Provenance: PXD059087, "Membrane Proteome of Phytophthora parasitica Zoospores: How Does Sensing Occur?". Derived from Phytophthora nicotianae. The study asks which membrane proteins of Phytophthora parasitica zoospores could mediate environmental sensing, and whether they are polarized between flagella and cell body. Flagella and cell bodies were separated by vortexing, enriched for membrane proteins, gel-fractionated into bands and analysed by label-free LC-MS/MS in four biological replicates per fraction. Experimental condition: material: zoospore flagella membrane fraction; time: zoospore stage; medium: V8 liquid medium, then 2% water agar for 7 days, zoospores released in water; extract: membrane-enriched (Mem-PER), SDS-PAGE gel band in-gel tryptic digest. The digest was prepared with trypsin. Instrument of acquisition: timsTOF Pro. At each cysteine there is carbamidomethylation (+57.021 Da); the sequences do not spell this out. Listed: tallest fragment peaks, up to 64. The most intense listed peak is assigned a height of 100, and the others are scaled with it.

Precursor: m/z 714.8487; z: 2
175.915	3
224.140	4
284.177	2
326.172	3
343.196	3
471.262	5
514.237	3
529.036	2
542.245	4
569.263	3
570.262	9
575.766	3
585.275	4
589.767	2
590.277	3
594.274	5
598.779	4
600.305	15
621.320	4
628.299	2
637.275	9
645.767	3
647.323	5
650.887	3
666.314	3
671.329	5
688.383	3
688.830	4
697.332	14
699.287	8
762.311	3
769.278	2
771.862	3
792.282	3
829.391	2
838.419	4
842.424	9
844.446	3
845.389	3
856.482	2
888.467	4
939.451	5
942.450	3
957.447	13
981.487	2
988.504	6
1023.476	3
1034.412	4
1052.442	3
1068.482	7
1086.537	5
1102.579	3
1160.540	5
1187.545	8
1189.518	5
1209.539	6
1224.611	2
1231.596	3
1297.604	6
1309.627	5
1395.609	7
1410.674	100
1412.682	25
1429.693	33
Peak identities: y4 at 471.262 | y5 at 600.305 | y7 at 842.424 | y8 at 957.447 | y10 at 1187.545 | y10(2+) at 594.274 | b3 at 343.196 | b7 at 829.391 | b10(2+) at 598.779 | b11 at 1309.627 | y8-H2O at 939.451 | y9-H2O at 1068.482 | y10-H2O(2+) at 585.275 | b2-H2O at 224.140 | b3-NH3 at 326.172 | b5-H2O at 569.263 | b6-NH3 at 699.287 | b10-H2O(2+) at 589.767
Best candidate: QLTEDEIETHLT, 99%
Chemical formula: C60H97N15O25
Explained intensity: 24%
Precursor neutral mass: 1427.683 Da
Order not shown by the fragments: Q1-L2, E6-I7, T9-H10